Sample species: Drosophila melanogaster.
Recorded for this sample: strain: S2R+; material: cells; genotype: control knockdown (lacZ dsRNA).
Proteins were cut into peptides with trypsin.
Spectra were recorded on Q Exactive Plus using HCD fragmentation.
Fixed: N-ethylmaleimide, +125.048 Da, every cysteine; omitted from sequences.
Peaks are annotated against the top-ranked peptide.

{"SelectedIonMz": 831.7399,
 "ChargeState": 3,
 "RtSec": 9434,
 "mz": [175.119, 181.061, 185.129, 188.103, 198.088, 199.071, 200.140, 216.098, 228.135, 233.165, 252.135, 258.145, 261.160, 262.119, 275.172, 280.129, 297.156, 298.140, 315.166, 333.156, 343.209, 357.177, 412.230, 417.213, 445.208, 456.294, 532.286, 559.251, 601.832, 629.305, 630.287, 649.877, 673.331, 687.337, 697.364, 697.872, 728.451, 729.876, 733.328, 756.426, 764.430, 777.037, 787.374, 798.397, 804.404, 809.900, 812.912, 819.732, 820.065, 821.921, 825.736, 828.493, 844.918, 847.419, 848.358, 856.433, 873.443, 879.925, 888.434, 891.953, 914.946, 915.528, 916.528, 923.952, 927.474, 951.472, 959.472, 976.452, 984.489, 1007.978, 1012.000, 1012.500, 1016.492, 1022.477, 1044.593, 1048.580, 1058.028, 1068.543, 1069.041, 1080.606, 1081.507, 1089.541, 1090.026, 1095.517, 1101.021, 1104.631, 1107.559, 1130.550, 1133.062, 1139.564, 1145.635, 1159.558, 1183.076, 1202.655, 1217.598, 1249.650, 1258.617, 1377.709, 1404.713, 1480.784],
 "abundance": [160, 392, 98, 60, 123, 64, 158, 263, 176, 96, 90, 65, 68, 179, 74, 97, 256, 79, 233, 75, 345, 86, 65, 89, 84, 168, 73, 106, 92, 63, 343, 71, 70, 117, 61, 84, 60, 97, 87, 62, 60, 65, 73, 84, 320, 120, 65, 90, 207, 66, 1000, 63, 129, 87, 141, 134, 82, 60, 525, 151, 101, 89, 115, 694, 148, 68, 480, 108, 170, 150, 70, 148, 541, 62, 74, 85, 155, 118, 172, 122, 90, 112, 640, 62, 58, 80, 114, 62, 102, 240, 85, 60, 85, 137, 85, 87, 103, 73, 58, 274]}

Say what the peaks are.
275.172 y2 +QK, 412.230 y3 +H, 733.328 y6 +M[+15.9949]SS, 848.358 y7 +D, 976.452 y8 +K, 1089.541 y9 +L, 1217.598 y10 +Q, 673.331 y11(2+) +Q, 729.876 y12(2+) +L, 844.918 y14(2+) +TE, 888.434 y15(2+) +S, 923.952 y16(2+) +A, 959.472 y17(2+) +A, 1016.492 y18(2+) +N, 1090.026 y19(2+) +F, 1139.564 y20(2+) +V, 1183.076 y21(2+) +S, 216.098 b2 +QS, 315.166 b3 +V, 258.145 y2-NH3, 697.872 y12-CH4SO(2+), 856.433 y15-CH4SO(2+), 879.925 y15-NH3(2+), 891.953 y16-CH4SO(2+), 914.946 y16-H2O(2+), 927.474 y17-CH4SO(2+), 984.489 y18-CH4SO(2+), 1007.978 y18-NH3(2+), 1058.028 y19-CH4SO(2+), 1081.507 y19-NH3(2+), 1107.559 y20-CH4SO(2+), 198.088 b2-H2O, 199.071 b2-NH3, 297.156 b3-H2O, 298.140 b3-NH3, 445.208 b4-NH3, 559.251 b5-NH3, 629.305 b6-H2O, 630.287 b6-NH3, 787.374 b8-H2O, 1130.550 b11-H2O, 1258.617 b12-H2O, 1101.021 b20-H2O(2+), 188.103 a2, 825.736 precursor-H2O(3+), 262.119 internal FN, 333.156 internal FNA

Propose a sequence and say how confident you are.
QSVFNAASTELQQLKDM[+15.9949]SSHQK [99%]
Likely also present: IAVGANSGNLAIYELR, 2+, precursor 830.95. Ions: 175.119 y1, 185.129 b2, 764.430 y6, 1048.580 y9, 1249.650 y11, 1377.709 y13